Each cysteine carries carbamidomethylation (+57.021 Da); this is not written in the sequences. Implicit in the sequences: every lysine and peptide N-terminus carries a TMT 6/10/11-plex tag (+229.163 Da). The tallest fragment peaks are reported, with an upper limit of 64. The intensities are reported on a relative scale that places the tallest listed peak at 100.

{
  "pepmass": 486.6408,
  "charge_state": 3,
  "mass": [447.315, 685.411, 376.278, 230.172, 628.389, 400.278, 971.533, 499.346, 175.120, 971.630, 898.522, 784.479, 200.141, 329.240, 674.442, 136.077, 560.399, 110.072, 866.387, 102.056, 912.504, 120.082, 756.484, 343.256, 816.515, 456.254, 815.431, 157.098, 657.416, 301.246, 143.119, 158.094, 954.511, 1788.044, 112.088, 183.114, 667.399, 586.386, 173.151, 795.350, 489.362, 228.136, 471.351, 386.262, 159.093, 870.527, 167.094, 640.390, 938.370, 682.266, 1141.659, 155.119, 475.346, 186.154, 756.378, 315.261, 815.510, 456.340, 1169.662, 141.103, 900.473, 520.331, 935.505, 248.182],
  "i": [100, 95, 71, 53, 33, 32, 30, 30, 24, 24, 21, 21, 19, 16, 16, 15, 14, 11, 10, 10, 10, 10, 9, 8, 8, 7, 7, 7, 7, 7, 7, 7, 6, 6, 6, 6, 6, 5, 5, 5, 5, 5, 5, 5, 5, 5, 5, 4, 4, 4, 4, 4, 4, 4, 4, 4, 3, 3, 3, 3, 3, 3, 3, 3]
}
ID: VAVQ[+0.9840]GVNIAK
Conf.: 0.99
Explained intensity: 65%
Source protein: Large ribosomal subunit protein uL24 (rplX, Q0K630)
Location: 32-41
Order taken from the database: none
What each peak is: y1 (376.28), y2 (447.32), y3 (560.40), y4 (674.44), b1 (329.24), b2 (400.28), b3 (499.35), b4 (628.39), b5 (685.41), b6 (784.48), b7 (898.52), y4-NH3 (657.42), y5-NH3 (756.48), b5-H2O (667.40), a1 (301.25), a3 (471.35), a7 (870.53), GV internal (157.10), NI-CO internal (200.14), NI internal (228.14), tag ion (230.17)

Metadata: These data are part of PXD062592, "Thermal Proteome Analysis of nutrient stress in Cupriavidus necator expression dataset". Source organism: Cupriavidus necator H16. The study examines how Cupriavidus necator H16 responds to nitrogen limitation, which induces PHA bioplastic production. Cells were grown 48 h in minimal gluconate medium with full or limited ammonium. They were compared by expression proteomics and by TMT-labelled thermal proteome profiling of intact cells across a heat gradient. Experimental condition: strain: H16; material: cells. Digestion enzyme: trypsin. Run on Q Exactive. Fragment m/z values are singly charged equivalents where a charge could be assigned, and as recorded otherwise.